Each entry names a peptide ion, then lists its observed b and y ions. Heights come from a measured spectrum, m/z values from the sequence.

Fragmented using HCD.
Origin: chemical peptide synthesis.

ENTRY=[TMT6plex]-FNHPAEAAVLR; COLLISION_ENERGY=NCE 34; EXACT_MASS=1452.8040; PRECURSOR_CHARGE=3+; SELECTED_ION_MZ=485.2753
mz|rel. int.|Ion
175.119|24|y1
288.203|5|y2
314.674|32|b3++
363.200|6|b4++
377.239|18|b1
387.271|8|y3
398.719|17|b5++
413.743|47|y8++
458.309|20|y4
463.240|11|b6++
491.282|100|b2
498.759|15|b7++
529.346|42|y5
534.277|11|b8++
583.811|1|b9++
628.340|73|b3
658.388|62|y6
729.425|57|y7
826.478|28|y8

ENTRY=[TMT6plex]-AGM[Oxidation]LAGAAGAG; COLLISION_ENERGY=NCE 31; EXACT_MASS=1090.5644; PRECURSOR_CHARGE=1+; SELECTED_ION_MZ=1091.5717
mz|rel. int.|Ion
204.098|2|y3
275.135|5|y4
301.207|75|b1
358.229|50|b2
403.194|7|y6
474.231|7|y7
505.264|80|b3
587.315|5|y8
618.348|80|b4
689.385|91|b5
746.407|57|b6
791.372|2|y10
817.444|100|b7
888.481|66|b8
945.503|34|b9
1016.540|32|b10

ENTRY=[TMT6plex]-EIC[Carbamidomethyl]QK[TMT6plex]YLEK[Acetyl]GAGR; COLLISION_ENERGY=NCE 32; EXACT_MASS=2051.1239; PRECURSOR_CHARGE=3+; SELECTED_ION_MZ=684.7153
mz|rel. int.|Ion
175.119|42|y1
232.140|9|y2
303.178|4|y3
359.213|57|b1
360.199|22|y4
472.297|26|b2
530.305|69|y5
559.326|58|b5++
632.328|14|b3
640.857|65|b6++
646.880|20|y9++
659.347|23|y6
697.399|67|b7++
710.909|15|y10++
761.921|100|b8++
772.431|24|y7
790.924|39|y11++
846.973|40|b9++
847.466|81|y12++
875.484|35|b10++
911.003|21|b11++
935.495|16|y8
939.513|37|b12++

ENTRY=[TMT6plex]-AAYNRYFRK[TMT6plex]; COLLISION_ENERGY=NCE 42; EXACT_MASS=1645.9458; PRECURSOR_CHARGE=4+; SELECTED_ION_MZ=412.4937
mz|rel. int.|Ion
266.692|2|y2++
301.207|80|b1
340.226|7|y3++
372.244|100|b2
376.276|35|y1
403.230|26|b5++
421.758|11|y4++
424.566|2|b8+++
425.910|2|y7+++
449.589|2|y8+++
484.761|4|b6++
535.308|19|b3
558.295|4|b7++
649.351|7|b4
673.880|2|y8++

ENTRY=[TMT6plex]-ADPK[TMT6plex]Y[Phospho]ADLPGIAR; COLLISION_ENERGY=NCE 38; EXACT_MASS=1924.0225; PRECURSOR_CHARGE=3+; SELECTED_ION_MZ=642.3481
mz|rel. int.|Ion
175.119|20|y1
246.156|4|y2
301.207|9|b1
416.234|100|b2
435.776|5|b4++
513.314|17|y5
557.291|3|b5++
592.810|3|b6++
626.398|48|y6
650.323|47|b7++
706.879|14|y10++
741.425|2|y7
755.405|63|y11++
783.902|8|b10++
812.462|3|y8
812.919|2|y12++
840.444|2|b11++
875.963|4|b12++
1055.492|1|y9

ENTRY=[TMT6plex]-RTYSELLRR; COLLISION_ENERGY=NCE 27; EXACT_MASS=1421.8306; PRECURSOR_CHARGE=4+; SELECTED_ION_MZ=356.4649
mz|rel. int.|Ion
175.119|42|y1
193.639|8|b1++
279.198|47|y4++
331.220|8|y2
343.719|12|y5++
369.211|19|b4++
387.235|86|y6++
416.914|38|b8+++
433.732|100|b5++
444.304|5|y3
468.767|31|y7++
490.274|25|b6++
519.291|14|y8++
546.816|12|b7++
866.457|4|b5

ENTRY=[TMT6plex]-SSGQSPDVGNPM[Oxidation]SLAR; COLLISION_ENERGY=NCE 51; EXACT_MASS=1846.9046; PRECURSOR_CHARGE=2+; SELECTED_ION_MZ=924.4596
mz|rel. int.|Ion
175.119|100|y1
246.156|16|y2
317.202|52|b1
359.240|39|y3
404.234|37|b2
446.272|24|y4
461.256|48|b3
538.264|1|y10++
589.314|73|b4
676.346|41|b5
773.399|2|b6
888.426|53|b7
987.494|4|b8
1044.516|7|b9
1158.559|3|b10